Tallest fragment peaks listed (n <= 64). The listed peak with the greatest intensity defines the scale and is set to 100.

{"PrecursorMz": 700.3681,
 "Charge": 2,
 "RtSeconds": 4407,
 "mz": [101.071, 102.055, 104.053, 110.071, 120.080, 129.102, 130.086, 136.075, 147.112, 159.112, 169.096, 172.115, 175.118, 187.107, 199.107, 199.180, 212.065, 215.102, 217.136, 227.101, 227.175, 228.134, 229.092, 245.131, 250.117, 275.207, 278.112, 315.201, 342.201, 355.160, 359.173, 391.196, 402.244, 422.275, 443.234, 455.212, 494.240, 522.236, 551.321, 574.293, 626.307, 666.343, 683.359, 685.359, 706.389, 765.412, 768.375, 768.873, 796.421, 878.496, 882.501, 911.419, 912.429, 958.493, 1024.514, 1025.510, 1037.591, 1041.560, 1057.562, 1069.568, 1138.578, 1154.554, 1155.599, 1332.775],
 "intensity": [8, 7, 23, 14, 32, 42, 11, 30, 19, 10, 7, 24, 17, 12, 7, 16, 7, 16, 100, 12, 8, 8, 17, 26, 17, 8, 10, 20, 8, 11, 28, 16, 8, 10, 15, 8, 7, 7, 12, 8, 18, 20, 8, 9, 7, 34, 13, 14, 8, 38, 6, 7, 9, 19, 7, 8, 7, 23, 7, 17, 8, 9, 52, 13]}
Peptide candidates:
1. MINYLVDEFKK: confident, 99%
Theoretical neutral mass: 1398.7217 Da; Mass error: -0.1 ppm; Intensity explained: 60%; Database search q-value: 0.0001; Source protein: Chaperone protein DnaK (dnaK, O34241); Protein positions: 235-245; Order not shown by the fragments: M1-I2
Fragment matches: 102.06 (imm. E); 104.05 (imm. M); 120.08 (imm. F); 129.10 (y1-18); 130.09 (y1-17); 136.08 (imm. Y); 147.11 (y1); 187.11 (int(VD-28)); 215.10 (int(VD)); 217.14 (a2); 228.13 (int(IN)); 245.13 (b2); 250.12 (int(NY-28)); 275.21 (y2); 278.11 (int(NY)); 359.17 (b3); 391.20 (int(INY)); 422.28 (y3); 494.24 (a4); 522.24 (b4); 551.32 (y4); 666.34 (y5); 765.41 (y6); 878.50 (y7); 1041.56 (y8); 1138.58 (y9-17); 1155.60 (y9)

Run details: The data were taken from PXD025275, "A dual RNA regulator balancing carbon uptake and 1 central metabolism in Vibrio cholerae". The biological material was derived from Vibrio cholerae O1 biovar El Tor str. N16961. Sample conditions: material: cell lysate immunoprecipitate; genotype: wild type with SPA-tagged vcdP over-expression plasmid; treatment: anti-FLAG pull-down; medium: LB; time: mid-log phase. enzyme=trypsin. Spectra were recorded on Q Exactive Plus using HCD fragmentation.